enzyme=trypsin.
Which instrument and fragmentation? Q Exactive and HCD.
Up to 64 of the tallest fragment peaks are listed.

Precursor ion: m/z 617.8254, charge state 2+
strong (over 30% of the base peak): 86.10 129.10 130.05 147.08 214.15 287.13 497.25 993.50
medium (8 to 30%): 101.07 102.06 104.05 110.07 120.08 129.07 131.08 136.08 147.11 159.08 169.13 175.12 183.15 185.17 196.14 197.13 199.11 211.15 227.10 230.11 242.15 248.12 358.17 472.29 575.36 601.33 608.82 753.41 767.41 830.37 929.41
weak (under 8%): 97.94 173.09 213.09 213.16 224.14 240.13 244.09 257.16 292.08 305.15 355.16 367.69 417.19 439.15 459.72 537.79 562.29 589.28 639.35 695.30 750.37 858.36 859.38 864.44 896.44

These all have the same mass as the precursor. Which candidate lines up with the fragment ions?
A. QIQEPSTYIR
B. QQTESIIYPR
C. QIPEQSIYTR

Choose C, QIPEQSIYTR.

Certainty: confident
Assignments: L/I immonium (86.10); a1 (101.07); E immonium (102.06); Y immonium (136.08); y1 (175.12); a2 (214.15); b2-H2O (224.14); b2 (242.15); internal-PEQ (355.16); y8++ (497.25); parent-H2O++ (608.82); y5 (639.35); y6-NH3 (750.37); y6 (767.41); y7 (896.44); y8 (993.50)